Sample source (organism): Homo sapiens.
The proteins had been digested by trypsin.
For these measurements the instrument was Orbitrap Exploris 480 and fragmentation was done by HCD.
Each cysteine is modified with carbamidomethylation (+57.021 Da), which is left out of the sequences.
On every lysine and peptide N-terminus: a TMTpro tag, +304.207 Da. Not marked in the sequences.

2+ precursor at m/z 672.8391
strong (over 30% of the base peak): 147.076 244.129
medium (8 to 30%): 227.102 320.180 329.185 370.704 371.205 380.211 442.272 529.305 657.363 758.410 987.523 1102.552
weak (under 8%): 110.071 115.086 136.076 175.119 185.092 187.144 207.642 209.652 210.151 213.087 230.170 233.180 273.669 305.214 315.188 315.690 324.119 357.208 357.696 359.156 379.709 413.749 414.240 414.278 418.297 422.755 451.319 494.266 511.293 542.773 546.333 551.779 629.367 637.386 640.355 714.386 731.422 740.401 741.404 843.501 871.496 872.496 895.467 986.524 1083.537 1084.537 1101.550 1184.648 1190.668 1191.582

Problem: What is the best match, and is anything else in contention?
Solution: HSQTIDDPQ - 0.99

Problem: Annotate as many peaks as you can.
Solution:
m/z 147.076: y1
m/z 244.129: y2
m/z 359.156: y3
m/z 442.272: b1
m/z 529.305: b2
m/z 657.363: b3
m/z 758.410: b4
m/z 379.709: b4^2
m/z 871.496: b5
m/z 986.524: b6
m/z 1101.550: b7
m/z 227.102: y2-NH3
m/z 511.293: b2-H2O
m/z 740.401: b4-H2O
m/z 370.704: b4-H2O^2
m/z 1083.537: b7-H2O
m/z 414.278: a1
m/z 629.367: a3
m/z 843.501: a5
m/z 185.092: internal-DP-CO
m/z 213.087: internal-DP
m/z 110.071: immonium H
m/z 305.214: whole tag

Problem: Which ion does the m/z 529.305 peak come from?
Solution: The ion observed at m/z 529.305 is b2. It represents the first 2 residues (HS), charge 1+.